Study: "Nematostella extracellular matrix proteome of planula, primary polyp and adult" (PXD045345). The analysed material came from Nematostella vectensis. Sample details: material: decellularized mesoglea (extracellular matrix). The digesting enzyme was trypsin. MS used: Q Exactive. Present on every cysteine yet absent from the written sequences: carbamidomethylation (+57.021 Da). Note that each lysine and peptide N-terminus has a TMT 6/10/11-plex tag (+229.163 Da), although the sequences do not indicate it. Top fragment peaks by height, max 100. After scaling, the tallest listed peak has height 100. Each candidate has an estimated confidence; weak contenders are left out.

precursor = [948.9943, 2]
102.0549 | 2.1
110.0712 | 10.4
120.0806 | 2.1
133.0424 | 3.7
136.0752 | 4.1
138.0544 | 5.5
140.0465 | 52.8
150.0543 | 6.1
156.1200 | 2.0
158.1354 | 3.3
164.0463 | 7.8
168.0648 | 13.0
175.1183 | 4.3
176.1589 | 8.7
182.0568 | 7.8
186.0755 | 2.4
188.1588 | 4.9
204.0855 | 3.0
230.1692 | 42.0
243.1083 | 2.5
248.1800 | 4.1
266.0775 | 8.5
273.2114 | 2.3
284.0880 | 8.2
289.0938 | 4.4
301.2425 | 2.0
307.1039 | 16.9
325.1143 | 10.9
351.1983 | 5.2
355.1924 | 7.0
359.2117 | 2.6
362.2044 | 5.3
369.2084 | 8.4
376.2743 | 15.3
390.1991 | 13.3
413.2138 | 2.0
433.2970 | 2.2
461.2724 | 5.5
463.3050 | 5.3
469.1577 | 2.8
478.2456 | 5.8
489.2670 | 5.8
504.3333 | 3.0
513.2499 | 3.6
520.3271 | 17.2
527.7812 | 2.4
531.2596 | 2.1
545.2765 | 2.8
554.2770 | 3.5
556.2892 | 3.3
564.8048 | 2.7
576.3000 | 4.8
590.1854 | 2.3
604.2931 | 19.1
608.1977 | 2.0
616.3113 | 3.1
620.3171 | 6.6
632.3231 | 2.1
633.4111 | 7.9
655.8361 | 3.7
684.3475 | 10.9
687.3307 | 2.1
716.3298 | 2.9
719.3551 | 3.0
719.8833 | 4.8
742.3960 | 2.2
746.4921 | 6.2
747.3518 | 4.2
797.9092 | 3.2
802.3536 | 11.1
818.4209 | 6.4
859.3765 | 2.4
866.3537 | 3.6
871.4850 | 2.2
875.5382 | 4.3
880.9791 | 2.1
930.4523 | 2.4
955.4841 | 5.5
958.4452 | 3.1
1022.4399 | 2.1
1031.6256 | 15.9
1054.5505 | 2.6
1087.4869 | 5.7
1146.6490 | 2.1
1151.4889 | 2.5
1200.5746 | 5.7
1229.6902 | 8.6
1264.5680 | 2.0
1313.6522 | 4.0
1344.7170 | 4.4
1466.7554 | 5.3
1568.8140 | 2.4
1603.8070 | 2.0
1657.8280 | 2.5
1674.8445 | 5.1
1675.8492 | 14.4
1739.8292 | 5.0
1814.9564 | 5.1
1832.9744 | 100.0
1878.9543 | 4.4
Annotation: [(376.2743, "y1 +K"), (463.3050, "y2 +S"), (520.3271, "y3 +G"), (633.4111, "y4 +L"), (746.4921, "y5 +L"), (875.5382, "y6 +E"), (1031.6256, "y8 +GV"), (1146.6490, "y9 +D"), (390.1991, "b1 +C"), (489.2670, "b2 +V"), (604.2931, "b3 +D"), (866.3537, "b5 +M[+15.9949]D"), (1022.4399, "b7 +GV"), (1151.4889, "b8 +E"), (1264.5680, "b9 +L"), (1229.6902, "y10-CH4SO"), (1344.7170, "y11-CH4SO"), (687.3307, "b4-CH4SO"), (802.3536, "b5-CH4SO"), (859.3765, "b6-CH4SO"), (958.4452, "b7-CH4SO"), (1087.4869, "b8-CH4SO"), (1200.5746, "b9-CH4SO"), (1313.6522, "b10-CH4SO"), (362.2044, "a1"), (461.2724, "a2"), (576.3000, "a3"), (102.0549, "imm. E"), (133.0424, "imm. C(cam)"), (230.1692, "intact tag")]
Candidate sequences:
1. CVDM[+15.9949]DGVELLGSK, 0.99
Chemical formula: C74[13C]8H139N17[15N]2O27S2; Precursor error: +0.1 ppm; Matched intensity: 33%; Cleavages seen: 11 of 12; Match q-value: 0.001; Taxon: Nematostella vectensis; Peptide ends: one end was not made by the enzyme